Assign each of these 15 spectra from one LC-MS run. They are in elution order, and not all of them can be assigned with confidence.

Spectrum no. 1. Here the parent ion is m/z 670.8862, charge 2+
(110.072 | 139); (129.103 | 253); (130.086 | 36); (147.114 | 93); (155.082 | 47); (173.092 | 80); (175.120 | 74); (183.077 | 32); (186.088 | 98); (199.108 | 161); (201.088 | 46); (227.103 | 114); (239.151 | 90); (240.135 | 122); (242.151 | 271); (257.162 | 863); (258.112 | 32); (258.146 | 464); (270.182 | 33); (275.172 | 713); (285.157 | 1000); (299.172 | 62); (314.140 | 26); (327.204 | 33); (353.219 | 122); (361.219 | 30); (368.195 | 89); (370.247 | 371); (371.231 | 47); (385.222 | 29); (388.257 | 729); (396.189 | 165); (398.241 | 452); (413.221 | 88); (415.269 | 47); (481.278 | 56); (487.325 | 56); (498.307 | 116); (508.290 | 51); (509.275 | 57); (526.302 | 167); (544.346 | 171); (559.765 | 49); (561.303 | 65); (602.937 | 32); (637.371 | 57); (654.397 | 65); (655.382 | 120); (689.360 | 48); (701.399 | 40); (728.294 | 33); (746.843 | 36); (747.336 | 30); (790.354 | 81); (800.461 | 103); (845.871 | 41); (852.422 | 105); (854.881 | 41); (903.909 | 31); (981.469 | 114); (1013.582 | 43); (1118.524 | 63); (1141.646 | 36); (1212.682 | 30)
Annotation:
| m/z | ion |
|---|---|
| 175.120 | y1 |
| 701.399 | y6 |
| 800.461 | y7 |
| 1013.582 | y9 |
| 1141.646 | y10 |
| 1212.682 | y11 |
| 257.162 | y2-NH3 |
Hits:
* KAQNVVQVEAVR, probable

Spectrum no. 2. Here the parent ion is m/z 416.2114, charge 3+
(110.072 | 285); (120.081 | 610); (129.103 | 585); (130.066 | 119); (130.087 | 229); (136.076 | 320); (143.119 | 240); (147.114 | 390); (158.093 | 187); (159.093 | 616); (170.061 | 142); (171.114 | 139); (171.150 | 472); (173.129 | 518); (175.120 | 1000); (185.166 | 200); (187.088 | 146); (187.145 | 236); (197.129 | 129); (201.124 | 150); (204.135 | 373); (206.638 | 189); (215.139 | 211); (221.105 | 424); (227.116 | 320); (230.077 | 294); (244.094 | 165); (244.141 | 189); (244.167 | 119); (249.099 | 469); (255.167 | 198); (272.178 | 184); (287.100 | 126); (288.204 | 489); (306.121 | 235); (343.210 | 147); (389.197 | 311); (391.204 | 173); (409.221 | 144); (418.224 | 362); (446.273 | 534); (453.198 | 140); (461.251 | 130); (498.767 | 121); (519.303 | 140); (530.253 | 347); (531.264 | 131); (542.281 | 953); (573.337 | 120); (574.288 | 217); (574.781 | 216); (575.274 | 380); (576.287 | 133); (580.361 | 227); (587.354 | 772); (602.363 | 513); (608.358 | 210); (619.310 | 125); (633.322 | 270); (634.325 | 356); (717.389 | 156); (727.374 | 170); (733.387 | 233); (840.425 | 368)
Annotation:
| m/z | ion |
|---|---|
| 175.120 | y1 |
| 453.198 | y3 |
| 574.288 | y9(2+) |
| 343.210 | b3 |
| 608.358 | b6 |
| 158.093 | y1-NH3 |
| 389.197 | y3-CH4SO |
| 840.425 | y7-CH4SO |
| 542.281 | y9-CH4SO(2+) |
| 519.303 | b5-H2O |
| 580.361 | a6 |
| 159.093 | Imm-W |
Hits:
* VSRPPAWM(ox)MR, uncertain
* VSRPPAWMM(ox)R, outside chance
Positional isomers that this scan does not fully resolve.

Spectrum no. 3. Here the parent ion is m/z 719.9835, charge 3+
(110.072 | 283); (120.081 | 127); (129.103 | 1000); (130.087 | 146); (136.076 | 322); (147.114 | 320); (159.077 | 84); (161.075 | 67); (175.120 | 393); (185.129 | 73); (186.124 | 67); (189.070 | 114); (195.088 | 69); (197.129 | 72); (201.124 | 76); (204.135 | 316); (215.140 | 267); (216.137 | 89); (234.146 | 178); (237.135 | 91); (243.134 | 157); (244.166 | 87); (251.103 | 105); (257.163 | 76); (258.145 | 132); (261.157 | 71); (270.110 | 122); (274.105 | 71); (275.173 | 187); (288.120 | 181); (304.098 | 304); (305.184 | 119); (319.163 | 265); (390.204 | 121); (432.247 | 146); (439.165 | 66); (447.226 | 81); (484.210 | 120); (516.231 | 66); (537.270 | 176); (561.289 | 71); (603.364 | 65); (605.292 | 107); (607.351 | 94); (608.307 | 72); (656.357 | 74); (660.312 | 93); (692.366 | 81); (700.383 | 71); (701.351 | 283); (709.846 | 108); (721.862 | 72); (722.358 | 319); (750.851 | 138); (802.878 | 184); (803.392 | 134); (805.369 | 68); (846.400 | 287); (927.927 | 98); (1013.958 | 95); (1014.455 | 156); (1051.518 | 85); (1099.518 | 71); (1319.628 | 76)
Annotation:
| m/z | ion |
|---|---|
| 147.114 | y1 |
| 234.146 | y2 |
| 305.184 | y3 |
| 1319.628 | y12 |
| 660.312 | y12(2+) |
| 709.846 | y13(2+) |
| 802.878 | y15(2+) |
| 846.400 | y16(2+) |
| 927.927 | y17(2+) |
| 1013.958 | y19(2+) |
| 189.070 | b2 |
| 304.098 | b3 |
| 129.103 | y1-H2O |
| 130.087 | y1-NH3 |
| 216.137 | y2-H2O |
| 161.075 | a2 |
| 274.105 | internal SGE |
| 136.076 | Imm-Y |
| 1014.455 | y19(2+) iso1 |
Hits:
* MGDYSGEVTEENRDAAQASK, secure

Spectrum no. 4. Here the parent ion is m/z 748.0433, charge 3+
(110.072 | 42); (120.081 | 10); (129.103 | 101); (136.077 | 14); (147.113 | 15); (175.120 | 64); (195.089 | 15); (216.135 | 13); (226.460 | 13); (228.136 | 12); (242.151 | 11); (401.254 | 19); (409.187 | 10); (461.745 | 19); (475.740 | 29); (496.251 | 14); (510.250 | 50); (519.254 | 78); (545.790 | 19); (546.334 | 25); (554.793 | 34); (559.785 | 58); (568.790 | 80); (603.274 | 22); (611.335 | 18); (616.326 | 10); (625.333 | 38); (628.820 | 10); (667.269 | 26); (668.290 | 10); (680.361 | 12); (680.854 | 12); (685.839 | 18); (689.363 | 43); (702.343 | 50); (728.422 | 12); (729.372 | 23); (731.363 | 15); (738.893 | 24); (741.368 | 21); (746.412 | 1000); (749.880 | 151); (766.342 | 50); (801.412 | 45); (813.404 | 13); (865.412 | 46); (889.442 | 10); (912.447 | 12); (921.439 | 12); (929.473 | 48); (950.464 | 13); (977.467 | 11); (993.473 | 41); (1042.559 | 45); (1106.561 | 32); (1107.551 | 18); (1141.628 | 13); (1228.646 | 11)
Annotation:
| m/z | ion |
|---|---|
| 175.120 | y1 |
| 409.187 | y3 |
| 667.269 | y5 |
| 766.342 | y6 |
| 865.412 | y7 |
| 993.473 | y8 |
| 1106.561 | y9 |
| 921.439 | y16(2+) |
| 401.254 | b4 |
| 813.404 | b8 |
| 950.464 | b9 |
| 475.740 | b9(2+) |
| 519.254 | b10(2+) |
| 568.790 | b11(2+) |
| 625.333 | b12(2+) |
| 689.363 | b13(2+) |
| 738.893 | b14(2+) |
| 603.274 | y5-CH4SO |
| 702.343 | y6-CH4SO |
| 801.412 | y7-CH4SO |
| 929.473 | y8-CH4SO |
| 1042.559 | y9-CH4SO |
| 1141.628 | y10-CH4SO |
| 889.442 | y16-CH4SO(2+) |
| 912.447 | y16-H2O(2+) |
| 510.250 | b10-H2O(2+) |
| 559.785 | b11-H2O(2+) |
| 616.326 | b12-H2O(2+) |
| 680.854 | b13-NH3(2+) |
| 110.072 | Imm-H |
Hits:
* KGSKPEADHSVIQVVEESM(ox)R, secure

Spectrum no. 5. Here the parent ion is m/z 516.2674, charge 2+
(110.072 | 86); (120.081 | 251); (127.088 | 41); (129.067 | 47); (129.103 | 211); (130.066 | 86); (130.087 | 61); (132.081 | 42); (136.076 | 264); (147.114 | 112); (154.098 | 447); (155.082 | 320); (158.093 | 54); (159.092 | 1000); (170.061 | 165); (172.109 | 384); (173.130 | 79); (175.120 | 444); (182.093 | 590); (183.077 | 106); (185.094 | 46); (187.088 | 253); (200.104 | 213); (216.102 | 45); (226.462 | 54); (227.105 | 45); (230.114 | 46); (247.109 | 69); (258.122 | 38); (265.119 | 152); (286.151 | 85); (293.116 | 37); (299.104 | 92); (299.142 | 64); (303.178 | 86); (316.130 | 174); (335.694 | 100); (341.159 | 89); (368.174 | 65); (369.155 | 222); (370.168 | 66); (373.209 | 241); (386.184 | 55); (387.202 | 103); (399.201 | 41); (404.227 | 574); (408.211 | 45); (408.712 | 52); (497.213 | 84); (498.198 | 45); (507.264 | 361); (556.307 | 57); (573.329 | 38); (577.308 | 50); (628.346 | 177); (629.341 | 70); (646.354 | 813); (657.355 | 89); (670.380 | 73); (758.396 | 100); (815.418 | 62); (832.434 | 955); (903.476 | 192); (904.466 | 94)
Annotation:
| m/z | ion |
|---|---|
| 175.120 | y1 |
| 303.178 | y2 |
| 404.227 | y3 |
| 646.354 | y5 |
| 832.434 | y6 |
| 903.476 | y7 |
| 200.104 | b2 |
| 386.184 | b3 |
| 158.093 | y1-NH3 |
| 286.151 | y2-NH3 |
| 387.202 | y3-NH3 |
| 628.346 | y5-H2O |
| 408.211 | y6-NH3(2+) |
| 182.093 | b2-H2O |
| 183.077 | b2-NH3 |
| 368.174 | b3-H2O |
| 369.155 | b3-NH3 |
| 497.213 | b4-H2O |
| 498.198 | b4-NH3 |
| 172.109 | a2 |
| 507.264 | p-H2O(2+) |
| 230.114 | internal TQ |
| 258.122 | internal AW |
| 316.130 | internal WE |
| 159.092 | Imm-W |
Hits:
* QAWEITQR, secure

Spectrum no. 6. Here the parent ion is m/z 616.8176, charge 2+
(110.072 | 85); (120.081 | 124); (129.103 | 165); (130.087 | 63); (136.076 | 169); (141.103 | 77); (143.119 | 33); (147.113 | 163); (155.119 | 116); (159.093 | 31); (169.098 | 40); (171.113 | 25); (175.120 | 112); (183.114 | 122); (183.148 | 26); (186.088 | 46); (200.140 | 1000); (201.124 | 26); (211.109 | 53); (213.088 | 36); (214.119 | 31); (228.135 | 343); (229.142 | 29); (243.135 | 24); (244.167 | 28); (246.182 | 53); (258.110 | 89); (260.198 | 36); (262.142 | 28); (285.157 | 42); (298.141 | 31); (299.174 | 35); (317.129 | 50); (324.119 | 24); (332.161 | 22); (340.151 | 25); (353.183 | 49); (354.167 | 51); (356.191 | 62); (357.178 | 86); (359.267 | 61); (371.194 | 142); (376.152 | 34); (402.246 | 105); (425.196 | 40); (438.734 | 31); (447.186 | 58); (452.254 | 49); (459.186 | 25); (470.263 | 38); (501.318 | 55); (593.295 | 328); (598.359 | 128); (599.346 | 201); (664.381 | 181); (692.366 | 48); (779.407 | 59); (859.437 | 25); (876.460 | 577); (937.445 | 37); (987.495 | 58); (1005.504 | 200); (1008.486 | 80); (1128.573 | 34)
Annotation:
| m/z | ion |
|---|---|
| 175.120 | y1 |
| 402.246 | y4 |
| 501.318 | y5 |
| 664.381 | y6 |
| 779.407 | y7 |
| 876.460 | y8 |
| 438.734 | y8(2+) |
| 1005.504 | y9 |
| 228.135 | b2 |
| 357.178 | b3 |
| 859.437 | y8-NH3 |
| 987.495 | y9-H2O |
| 211.109 | b2-NH3 |
| 340.151 | b3-NH3 |
| 200.140 | a2 |
| 143.119 | internal GL-CO |
| 171.113 | internal GL |
| 213.088 | internal PD |
| 214.119 | internal VGG |
| 243.135 | internal IE |
| 376.152 | internal PDY |
| 136.076 | Imm-Y |
Hits:
* NIEPDYVGGLR, secure

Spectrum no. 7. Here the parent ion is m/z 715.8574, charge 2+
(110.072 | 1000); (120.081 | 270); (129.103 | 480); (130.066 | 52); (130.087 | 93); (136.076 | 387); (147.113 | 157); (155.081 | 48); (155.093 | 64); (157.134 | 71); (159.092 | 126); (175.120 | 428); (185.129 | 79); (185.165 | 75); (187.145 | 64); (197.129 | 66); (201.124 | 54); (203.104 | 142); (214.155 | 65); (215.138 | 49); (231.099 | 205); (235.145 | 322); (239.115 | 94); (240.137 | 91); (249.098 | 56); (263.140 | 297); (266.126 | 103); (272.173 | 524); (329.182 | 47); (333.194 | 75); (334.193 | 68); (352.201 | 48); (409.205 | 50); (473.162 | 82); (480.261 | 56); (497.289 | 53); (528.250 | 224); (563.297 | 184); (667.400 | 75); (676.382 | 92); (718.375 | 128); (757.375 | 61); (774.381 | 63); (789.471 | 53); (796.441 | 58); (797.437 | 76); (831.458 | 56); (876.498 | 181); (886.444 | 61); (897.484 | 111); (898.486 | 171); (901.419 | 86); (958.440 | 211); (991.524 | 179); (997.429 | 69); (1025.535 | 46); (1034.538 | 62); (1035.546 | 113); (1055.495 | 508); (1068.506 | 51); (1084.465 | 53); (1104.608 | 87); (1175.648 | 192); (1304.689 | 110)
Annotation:
| m/z | ion |
|---|---|
| 175.120 | y1 |
| 901.419 | y8 |
| 958.440 | y9 |
| 1055.495 | y10 |
| 528.250 | y10(2+) |
| 263.140 | b2 |
| 235.145 | a2 |
| 120.081 | Imm-F |
| 136.076 | Imm-Y |
Hits:
* YVIPGGSSGFYQR, secure

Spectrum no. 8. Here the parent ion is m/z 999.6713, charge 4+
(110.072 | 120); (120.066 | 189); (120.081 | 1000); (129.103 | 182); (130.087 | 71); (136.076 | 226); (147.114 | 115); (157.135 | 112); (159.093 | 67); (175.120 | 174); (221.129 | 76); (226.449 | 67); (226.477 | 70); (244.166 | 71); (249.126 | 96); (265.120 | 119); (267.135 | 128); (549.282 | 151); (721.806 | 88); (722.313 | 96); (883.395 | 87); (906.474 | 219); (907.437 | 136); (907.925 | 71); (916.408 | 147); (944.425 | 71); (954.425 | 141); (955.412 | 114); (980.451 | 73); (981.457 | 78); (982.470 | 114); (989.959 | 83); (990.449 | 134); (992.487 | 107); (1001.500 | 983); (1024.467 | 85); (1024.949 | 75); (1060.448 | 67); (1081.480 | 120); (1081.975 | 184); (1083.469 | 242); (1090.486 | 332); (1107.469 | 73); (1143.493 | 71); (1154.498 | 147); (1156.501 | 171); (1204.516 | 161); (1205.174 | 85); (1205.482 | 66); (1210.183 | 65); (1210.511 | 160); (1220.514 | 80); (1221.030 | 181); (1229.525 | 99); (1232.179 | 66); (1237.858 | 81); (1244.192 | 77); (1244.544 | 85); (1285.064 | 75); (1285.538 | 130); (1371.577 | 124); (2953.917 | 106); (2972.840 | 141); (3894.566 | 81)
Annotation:
| m/z | ion |
|---|---|
| 120.066 | y1 |
| 267.135 | y2 |
| 883.395 | y7 |
| 954.425 | y8 |
| 1083.469 | y9 |
| 1154.498 | y10 |
| 1107.469 | b8 |
| 1204.516 | b9 |
| 721.806 | b11(2+) |
| 916.408 | b14(2+) |
| 989.959 | b15(2+) |
| 1090.486 | b17(2+) |
| 1220.514 | b19(2+) |
| 1285.064 | b20(2+) |
| 1210.183 | b30(3+) |
| 249.126 | y2-H2O |
| 1024.467 | b16-H2O(2+) |
| 1024.949 | b16-NH3(2+) |
| 1081.480 | b17-H2O(2+) |
| 1081.975 | b17-NH3(2+) |
| 265.120 | a2 |
| 110.072 | Imm-H |
| 120.081 | Imm-F |
| 136.076 | Imm-Y |
| 722.313 | b11(2+) iso1 |
| 1210.511 | b30(3+) iso1 |
Hits:
* EYYNEDHRPTHFLEFSNMEEGDTAEADREDTFT, probable

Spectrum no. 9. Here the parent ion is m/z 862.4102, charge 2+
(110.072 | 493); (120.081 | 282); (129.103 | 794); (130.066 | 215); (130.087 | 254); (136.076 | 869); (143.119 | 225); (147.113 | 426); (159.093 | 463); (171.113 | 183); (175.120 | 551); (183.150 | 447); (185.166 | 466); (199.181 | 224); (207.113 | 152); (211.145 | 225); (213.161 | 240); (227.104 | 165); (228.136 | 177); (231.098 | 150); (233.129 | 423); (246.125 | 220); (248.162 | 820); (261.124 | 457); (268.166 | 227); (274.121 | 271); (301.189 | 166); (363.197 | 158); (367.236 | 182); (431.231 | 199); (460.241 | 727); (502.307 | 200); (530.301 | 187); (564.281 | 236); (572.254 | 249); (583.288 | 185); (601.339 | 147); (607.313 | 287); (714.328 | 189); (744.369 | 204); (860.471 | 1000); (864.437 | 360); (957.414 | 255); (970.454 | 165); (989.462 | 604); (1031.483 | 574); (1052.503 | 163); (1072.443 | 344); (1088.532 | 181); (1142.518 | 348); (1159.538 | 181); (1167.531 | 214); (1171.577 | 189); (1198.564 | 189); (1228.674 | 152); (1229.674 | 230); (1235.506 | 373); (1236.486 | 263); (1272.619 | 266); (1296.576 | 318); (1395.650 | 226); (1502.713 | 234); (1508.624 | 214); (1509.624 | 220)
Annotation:
| m/z | ion |
|---|---|
| 175.120 | y1 |
| 1052.503 | y9 |
| 1167.531 | y10 |
| 1296.576 | y11 |
| 1395.650 | y12 |
| 120.081 | Imm-F |
Hits:
* GTGIVEDFEEASVQSR, probable
Likely interfering peptide: LVSWYDNEMGYSTR (2+), giving b2 213.161, y5 583.288, y6 714.328, y8 957.414, y9 1072.443, y10 1235.506, y12 1508.624

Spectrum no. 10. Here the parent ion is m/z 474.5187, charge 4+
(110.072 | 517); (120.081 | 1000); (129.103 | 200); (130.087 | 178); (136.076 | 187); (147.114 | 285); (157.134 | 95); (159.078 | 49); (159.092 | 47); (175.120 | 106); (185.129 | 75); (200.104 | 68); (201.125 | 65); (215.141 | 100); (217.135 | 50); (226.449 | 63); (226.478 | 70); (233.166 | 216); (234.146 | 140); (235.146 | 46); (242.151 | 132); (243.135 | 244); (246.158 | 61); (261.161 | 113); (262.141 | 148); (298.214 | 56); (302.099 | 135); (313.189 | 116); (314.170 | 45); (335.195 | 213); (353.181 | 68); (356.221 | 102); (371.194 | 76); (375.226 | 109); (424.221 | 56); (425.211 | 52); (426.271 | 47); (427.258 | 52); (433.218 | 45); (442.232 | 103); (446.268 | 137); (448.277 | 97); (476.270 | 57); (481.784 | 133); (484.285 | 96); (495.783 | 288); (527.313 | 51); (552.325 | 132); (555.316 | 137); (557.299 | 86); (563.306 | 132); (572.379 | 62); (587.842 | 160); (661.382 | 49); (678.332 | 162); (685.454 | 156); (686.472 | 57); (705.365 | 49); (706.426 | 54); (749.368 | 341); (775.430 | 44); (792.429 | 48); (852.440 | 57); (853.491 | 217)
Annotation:
| m/z | ion |
|---|---|
| 147.114 | y1 |
| 262.141 | y2 |
| 375.226 | y3 |
| 446.268 | y4 |
| 792.429 | y7 |
| 433.218 | b3 |
| 314.170 | b5(2+) |
| 853.491 | b7 |
| 427.258 | b7(2+) |
| 495.783 | b8(2+) |
| 552.325 | b9(2+) |
| 587.842 | b10(2+) |
| 661.382 | b11(2+) |
| 129.103 | y1-H2O |
| 130.087 | y1-NH3 |
| 557.299 | y5-NH3 |
| 157.134 | internal LA-CO |
| 185.129 | internal LA |
| 200.104 | internal QA |
| 313.189 | internal QAL |
| 110.072 | Imm-H |
| 120.081 | Imm-F |
Hits:
* FERPPLLHLAFQALDK, secure

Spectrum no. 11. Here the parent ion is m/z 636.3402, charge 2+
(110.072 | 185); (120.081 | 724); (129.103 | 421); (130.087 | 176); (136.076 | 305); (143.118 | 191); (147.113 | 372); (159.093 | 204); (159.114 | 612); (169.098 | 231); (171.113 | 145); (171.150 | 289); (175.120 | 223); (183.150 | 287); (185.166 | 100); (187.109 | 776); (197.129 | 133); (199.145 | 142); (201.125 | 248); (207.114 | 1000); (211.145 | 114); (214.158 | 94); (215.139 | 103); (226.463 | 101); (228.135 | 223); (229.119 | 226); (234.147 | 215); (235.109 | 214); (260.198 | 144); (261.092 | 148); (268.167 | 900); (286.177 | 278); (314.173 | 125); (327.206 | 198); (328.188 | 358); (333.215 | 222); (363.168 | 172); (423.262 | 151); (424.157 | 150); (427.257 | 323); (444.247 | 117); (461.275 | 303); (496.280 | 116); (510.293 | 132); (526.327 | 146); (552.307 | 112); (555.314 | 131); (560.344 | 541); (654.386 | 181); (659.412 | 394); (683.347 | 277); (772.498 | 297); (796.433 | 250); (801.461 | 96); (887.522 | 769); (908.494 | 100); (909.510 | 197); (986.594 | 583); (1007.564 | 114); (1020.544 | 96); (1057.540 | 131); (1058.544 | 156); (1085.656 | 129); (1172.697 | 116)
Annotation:
| m/z | ion |
|---|---|
| 147.113 | y1 |
| 260.198 | y2 |
| 423.262 | y3 |
| 552.307 | y4 |
| 683.347 | y5 |
| 796.433 | y6 |
| 909.510 | y7 |
| 235.109 | b2 |
| 363.168 | b3 |
| 129.103 | y1-H2O |
| 130.087 | y1-NH3 |
| 1020.544 | y8-NH3 |
| 207.114 | a2 |
| 424.157 | internal MEY |
| 120.081 | Imm-F |
| 136.076 | Imm-Y |
Hits:
* SFQLIMEYIK, secure

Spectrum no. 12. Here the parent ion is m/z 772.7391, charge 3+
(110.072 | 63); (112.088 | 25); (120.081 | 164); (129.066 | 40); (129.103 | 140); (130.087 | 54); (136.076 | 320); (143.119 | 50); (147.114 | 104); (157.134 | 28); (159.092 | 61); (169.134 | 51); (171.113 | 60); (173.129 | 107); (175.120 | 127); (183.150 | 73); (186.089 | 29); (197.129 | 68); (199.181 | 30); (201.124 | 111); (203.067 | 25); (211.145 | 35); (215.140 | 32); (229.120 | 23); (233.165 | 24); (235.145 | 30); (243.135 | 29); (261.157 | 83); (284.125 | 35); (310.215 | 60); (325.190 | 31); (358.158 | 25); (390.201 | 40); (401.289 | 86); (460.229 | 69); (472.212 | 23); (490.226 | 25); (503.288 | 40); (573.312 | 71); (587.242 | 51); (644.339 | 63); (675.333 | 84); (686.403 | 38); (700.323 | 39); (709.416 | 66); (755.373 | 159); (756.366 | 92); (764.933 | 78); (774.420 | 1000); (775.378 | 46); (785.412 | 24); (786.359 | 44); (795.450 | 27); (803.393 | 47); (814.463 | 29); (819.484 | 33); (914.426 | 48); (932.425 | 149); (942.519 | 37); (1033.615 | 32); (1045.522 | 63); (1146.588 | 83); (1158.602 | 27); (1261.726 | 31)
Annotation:
| m/z | ion |
|---|---|
| 147.114 | y1 |
| 261.157 | y3 |
| 390.201 | y4 |
| 503.288 | y5 |
| 675.333 | y7 |
| 803.393 | y8 |
| 1045.522 | y10 |
| 201.124 | b2 |
| 129.103 | y1-H2O |
| 130.087 | y1-NH3 |
| 914.426 | y9-H2O |
| 173.129 | a2 |
| 310.215 | internal PVL |
| 136.076 | Imm-Y |
Hits:
* SLYPVLLSNGNLIEQGDLEGGK, probable

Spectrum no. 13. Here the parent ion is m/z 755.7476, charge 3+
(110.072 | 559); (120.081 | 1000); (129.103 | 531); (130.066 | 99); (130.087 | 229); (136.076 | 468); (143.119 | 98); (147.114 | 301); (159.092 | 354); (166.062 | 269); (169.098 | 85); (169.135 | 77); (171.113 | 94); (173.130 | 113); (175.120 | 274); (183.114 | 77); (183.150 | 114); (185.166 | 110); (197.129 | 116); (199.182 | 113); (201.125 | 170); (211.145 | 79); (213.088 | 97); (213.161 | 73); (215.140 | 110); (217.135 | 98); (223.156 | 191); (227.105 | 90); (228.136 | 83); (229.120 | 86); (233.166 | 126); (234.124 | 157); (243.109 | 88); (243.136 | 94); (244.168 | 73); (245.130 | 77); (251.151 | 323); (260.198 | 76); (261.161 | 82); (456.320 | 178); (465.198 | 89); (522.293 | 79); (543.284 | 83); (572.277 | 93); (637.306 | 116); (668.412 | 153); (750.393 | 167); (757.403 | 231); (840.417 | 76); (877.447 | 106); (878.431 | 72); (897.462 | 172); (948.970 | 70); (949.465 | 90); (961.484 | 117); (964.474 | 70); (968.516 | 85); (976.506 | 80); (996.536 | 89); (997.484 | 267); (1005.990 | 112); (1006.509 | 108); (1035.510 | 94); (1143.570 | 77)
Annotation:
| m/z | ion |
|---|---|
| 147.114 | y1 |
| 260.198 | y2 |
| 456.320 | y4 |
| 637.306 | b7 |
| 750.393 | b8 |
| 897.462 | b9 |
| 996.536 | b10 |
| 1143.570 | b11 |
| 129.103 | y1-H2O |
| 130.087 | y1-NH3 |
| 522.293 | internal PDPVL |
| 120.081 | Imm-F |
Hits:
* RGGPPGDLFVM(ox)IEVLPDPVLK, probable

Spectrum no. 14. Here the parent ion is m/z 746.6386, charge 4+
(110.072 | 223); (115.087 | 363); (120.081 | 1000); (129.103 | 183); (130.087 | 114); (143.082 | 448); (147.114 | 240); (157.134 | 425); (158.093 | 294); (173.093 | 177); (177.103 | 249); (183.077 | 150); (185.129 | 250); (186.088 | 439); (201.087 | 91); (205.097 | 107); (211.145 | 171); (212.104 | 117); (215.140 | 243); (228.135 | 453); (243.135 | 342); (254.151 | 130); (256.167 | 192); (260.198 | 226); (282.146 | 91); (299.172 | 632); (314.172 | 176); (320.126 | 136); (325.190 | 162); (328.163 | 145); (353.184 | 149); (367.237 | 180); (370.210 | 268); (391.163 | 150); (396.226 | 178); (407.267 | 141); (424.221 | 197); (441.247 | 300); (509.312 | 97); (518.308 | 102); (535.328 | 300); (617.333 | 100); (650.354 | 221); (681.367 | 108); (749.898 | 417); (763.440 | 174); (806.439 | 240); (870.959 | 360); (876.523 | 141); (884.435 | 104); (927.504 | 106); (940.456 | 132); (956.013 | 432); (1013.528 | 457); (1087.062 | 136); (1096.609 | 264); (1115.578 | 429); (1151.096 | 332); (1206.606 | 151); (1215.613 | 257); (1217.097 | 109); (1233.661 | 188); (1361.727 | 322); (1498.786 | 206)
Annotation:
| m/z | ion |
|---|---|
| 147.114 | y1 |
| 260.198 | y2 |
| 407.267 | y3 |
| 535.328 | y4 |
| 650.354 | y5 |
| 763.440 | y6 |
| 876.523 | y7 |
| 1096.609 | y9 |
| 1233.661 | y10 |
| 617.333 | y10(2+) |
| 1361.727 | y12 |
| 681.367 | y12(2+) |
| 1498.786 | y13 |
| 749.898 | y13(2+) |
| 806.439 | y14(2+) |
| 870.959 | y15(2+) |
| 927.504 | y16(2+) |
| 956.013 | y17(2+) |
| 1013.528 | y18(2+) |
| 1087.062 | y19(2+) |
| 1115.578 | y20(2+) |
| 1151.096 | y21(2+) |
| 1215.613 | y22(2+) |
| 143.082 | b2 |
| 256.167 | b3 |
| 370.210 | b4 |
| 441.247 | b5 |
| 129.103 | y1-H2O |
| 130.087 | y1-NH3 |
| 1206.606 | y22-H2O(2+) |
| 353.184 | b4-NH3 |
| 424.221 | b5-NH3 |
| 115.087 | a2 |
| 157.134 | internal AL-CO |
| 158.093 | internal NA-CO |
| 173.093 | internal EA-CO |
| 177.103 | internal GF-CO |
| 183.077 | internal EA-H2O |
| 185.129 | internal AL |
| 186.088 | internal NA |
| 201.087 | internal EA |
| 205.097 | internal GF |
| 215.140 | internal IE-CO |
| 228.135 | internal LN |
| 243.135 | internal IE |
| 299.172 | internal ALN |
| 314.172 | internal AIE |
| 320.126 | internal GFD |
| 391.163 | internal DQF |
| 110.072 | Imm-H |
| 120.081 | Imm-F |
Hits:
* AALNAIEAGFDGIEIHGAHGYLIDQFLK, secure

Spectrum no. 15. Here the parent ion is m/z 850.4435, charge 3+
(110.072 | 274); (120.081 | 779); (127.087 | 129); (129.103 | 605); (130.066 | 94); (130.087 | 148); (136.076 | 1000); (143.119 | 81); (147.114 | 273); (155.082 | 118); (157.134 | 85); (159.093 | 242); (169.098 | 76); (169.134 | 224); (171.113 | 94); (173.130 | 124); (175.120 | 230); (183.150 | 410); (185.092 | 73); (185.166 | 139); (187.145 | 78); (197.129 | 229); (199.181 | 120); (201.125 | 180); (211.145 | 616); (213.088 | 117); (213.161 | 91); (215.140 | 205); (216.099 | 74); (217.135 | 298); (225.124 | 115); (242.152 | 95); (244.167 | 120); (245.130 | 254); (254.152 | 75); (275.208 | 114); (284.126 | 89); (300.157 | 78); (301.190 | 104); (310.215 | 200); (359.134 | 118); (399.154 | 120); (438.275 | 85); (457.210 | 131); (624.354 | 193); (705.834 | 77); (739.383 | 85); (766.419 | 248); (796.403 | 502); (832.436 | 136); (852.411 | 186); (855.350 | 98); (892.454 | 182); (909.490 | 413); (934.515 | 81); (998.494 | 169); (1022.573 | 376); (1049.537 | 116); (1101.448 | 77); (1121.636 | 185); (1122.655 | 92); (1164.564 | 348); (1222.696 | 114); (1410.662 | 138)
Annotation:
| m/z | ion |
|---|---|
| 147.114 | y1 |
| 275.208 | y2 |
| 438.275 | y3 |
| 624.354 | y4 |
| 739.383 | y5 |
| 796.403 | y6 |
| 909.490 | y7 |
| 1022.573 | y8 |
| 1121.636 | y9 |
| 1222.696 | y10 |
| 892.454 | y15(2+) |
| 998.494 | y17(2+) |
| 211.145 | b2 |
| 310.215 | b3 |
| 766.419 | b7 |
| 934.515 | b9 |
| 1049.537 | b10 |
| 1164.564 | b11 |
| 129.103 | y1-H2O |
| 130.087 | y1-NH3 |
| 1410.662 | b13-H2O |
| 183.150 | a2 |
| 143.119 | internal IG-CO |
| 169.098 | internal PA |
| 169.134 | internal PV-CO |
| 171.113 | internal IG |
| 173.130 | internal TV-CO |
| 185.092 | internal PD-CO |
| 185.166 | internal VL-CO |
| 197.129 | internal PV |
| 201.125 | internal TV |
| 213.088 | internal PD |
| 213.161 | internal VL |
| 217.135 | internal PF-CO |
| 245.130 | internal PF |
| 284.126 | internal DPA |
| 399.154 | internal DPAD |
| 457.210 | internal PFPD |
| 120.081 | Imm-F |
| 136.076 | Imm-Y |
| 159.093 | Imm-W |
Hits:
* IPVPFPDPADDYTVLIGDWYKK, probable

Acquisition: The digest was prepared with trypsin. Frag. method: HCD.